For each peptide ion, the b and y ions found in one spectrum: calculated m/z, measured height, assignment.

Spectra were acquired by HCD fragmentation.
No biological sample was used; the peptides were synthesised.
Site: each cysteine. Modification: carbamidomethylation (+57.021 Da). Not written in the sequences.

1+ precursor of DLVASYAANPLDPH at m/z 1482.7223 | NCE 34
Peak: 253.130 / 1000 [y2+]
Peak: 578.293 / 460 [y5+]
Peak: 156.077 / 310 [y1+]
Peak: 328.187 / 180 [b3+]
Peak: 720.356 / 150 [b7+]
Peak: 399.224 / 140 [b4+]
Peak: 229.118 / 130 [b2+]
Peak: 692.336 / 110 [y6+]
Peak: 368.156 / 100 [y3+]
Peak: 486.256 / 90 [b5+]
Peak: 791.393 / 70 [b8+]
Peak: 649.319 / 50 [b6+]
Peak: 481.241 / 30 [y4+]
Peak: 763.373 / 30 [y7+]
Peak: 905.436 / 30 [b9+]

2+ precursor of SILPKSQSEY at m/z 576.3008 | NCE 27
Peak: 838.394 / 1000 [y7+]
Peak: 201.123 / 670 [b2+]
Peak: 951.478 / 320 [y8+]
Peak: 182.081 / 240 [y1+]
Peak: 476.243 / 180 [y8++]
Peak: 314.207 / 160 [b3+]
Peak: 419.701 / 120 [y7++]
Peak: 970.520 / 70 [b9+]
Peak: 741.341 / 50 [y6+]
Peak: 841.478 / 30 [b8+]
Peak: 311.124 / 20 [y2+]
Peak: 398.156 / 20 [y3+]
Peak: 613.246 / 20 [y5+]
Peak: 754.446 / 20 [b7+]

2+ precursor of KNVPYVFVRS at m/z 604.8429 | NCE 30
Peak: 867.472 / 1000 [y7+]
Peak: 342.214 / 260 [b3+]
Peak: 1080.584 / 170 [y9+]
Peak: 966.541 / 150 [y8+]
Peak: 243.145 / 70 [b2+]
Peak: 434.240 / 60 [y7++]
Peak: 770.420 / 50 [y6+]
Peak: 508.288 / 40 [y4+]
Peak: 607.356 / 40 [y5+]
Peak: 483.774 / 20 [y8++]
Peak: 262.151 / 10 [y2+]